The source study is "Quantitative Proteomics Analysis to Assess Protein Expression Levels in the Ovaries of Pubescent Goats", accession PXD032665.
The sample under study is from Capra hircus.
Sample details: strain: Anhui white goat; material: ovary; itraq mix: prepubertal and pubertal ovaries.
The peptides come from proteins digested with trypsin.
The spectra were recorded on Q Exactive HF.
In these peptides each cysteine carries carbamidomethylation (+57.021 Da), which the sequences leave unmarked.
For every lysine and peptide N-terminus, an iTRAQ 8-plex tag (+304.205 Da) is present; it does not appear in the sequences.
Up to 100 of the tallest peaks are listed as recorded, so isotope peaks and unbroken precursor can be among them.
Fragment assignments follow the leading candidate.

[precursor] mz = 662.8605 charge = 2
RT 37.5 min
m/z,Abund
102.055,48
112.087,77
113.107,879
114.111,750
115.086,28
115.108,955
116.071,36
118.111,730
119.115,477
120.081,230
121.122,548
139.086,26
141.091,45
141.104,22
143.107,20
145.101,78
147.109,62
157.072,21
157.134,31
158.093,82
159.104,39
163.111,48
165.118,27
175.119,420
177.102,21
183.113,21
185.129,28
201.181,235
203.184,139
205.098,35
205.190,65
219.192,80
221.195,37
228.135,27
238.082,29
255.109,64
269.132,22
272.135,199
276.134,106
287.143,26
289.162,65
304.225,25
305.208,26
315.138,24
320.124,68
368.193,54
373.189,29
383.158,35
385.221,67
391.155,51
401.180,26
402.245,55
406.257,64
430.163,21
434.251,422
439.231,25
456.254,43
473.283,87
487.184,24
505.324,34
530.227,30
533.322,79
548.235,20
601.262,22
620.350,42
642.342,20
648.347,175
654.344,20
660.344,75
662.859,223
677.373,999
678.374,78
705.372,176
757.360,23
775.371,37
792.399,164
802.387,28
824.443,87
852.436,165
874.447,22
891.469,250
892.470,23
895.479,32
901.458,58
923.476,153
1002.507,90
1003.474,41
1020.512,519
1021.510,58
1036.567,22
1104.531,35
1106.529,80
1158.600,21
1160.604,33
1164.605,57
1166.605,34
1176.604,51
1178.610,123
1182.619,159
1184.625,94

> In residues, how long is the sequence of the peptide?
The peptide is 9 residues long.

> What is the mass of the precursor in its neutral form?
1323.706 Da, found by subtracting 1.00728 from the m/z and multiplying the difference by 2.

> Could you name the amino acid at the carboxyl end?
It is arginine (R).

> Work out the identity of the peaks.
175.119: y1 | 289.162: y2 | 402.245: y3 | 473.283: y4 | 620.350: y5 | 677.373: y6 | 792.399: y7 | 891.469: y8 | 434.251: b1 | 533.322: b2 | 648.347: b3 | 705.372: b4 | 852.436: b5 | 923.476: b6 | 1036.567: b7 | 158.093: y1-NH3 | 272.135: y2-NH3 | 385.221: y3-NH3 | 456.254: y4-NH3 | 660.344: y6-NH3 | 775.371: y7-NH3 | 874.447: y8-NH3 | 406.257: a1 | 505.324: a2 | 824.443: a5 | 895.479: a6 | 654.344: parent-NH3 2+ | 662.859: parent 2+ | 157.134: internal AL-CO | 177.102: internal GF-CO | 185.129: internal AL | 205.098: internal GF | 228.135: internal LN | 276.134: internal GFA | 320.124: internal DGF | 102.055: immonium E | 112.087: immonium R-NH3 | 113.107: tag reporter | 114.111: tag reporter | 115.108: tag reporter | 118.111: tag reporter | 119.115: tag reporter | 121.122: tag reporter | 678.374: y6 13C | 892.470: y8 13C

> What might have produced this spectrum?
EVDGFALNR
Reliability: 99%

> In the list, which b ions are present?
b1, b2, b3, b4, b5, b6 and b7.

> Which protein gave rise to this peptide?
L-gulonate 3-dehydrogenase (CRYL1, A0A452FC66), residues 192 to 200.